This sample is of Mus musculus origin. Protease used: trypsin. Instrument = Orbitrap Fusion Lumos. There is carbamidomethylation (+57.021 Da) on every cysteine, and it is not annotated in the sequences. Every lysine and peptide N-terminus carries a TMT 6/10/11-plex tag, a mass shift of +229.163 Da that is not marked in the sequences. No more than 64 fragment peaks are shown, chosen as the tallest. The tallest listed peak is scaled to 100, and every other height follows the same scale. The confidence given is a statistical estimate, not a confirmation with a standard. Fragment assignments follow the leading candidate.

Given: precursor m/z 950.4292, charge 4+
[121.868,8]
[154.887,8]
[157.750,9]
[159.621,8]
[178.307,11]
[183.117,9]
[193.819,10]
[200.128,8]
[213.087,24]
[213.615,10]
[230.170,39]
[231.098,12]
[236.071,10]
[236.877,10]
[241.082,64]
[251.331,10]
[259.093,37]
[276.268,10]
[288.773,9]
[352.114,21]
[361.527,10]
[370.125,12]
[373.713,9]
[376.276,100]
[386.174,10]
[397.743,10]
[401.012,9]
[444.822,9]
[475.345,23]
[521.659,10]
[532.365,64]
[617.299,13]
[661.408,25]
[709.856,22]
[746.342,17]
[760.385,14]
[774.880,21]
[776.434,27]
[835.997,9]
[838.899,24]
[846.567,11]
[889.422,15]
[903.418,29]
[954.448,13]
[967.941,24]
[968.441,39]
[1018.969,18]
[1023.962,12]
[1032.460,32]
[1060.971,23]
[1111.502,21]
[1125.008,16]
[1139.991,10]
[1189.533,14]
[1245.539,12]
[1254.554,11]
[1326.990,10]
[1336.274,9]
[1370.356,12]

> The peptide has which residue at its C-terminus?
Residue: lysine (K).

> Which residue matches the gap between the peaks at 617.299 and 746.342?
It works out to 129.043, which fits glutamate (E) (residue mass 129.043).

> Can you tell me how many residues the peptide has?
26 amino acid residues.

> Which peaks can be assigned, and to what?
230.170 intact tag, 231.098 internal-EE-CO, 241.082 internal-EE-H2O, 259.093 internal-EE, 376.276 y1, 475.345 y2, 532.365 y3, 617.299 b3, 661.408 y4, 709.856 b8^2, 746.342 b4, 776.434 y5, 838.899 b10^2, 903.418 b11^2, 967.941 b12^2, 968.441 b12^2 iso1, 1032.460 b13^2, 1060.971 b14^2, 1125.008 b15^2, 1189.533 b16^2, 1245.539 b17-NH3^2

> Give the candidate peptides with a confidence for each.
EEEEEGEKEEEEEGQEEEEEEDEGVK
Posterior probability: 99%
Could also be: nothing close

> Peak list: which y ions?
y1, y2, y3, y4 and y5.

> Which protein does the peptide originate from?
Neurofilament medium polypeptide (Nefm, P08553), residues 511 to 536.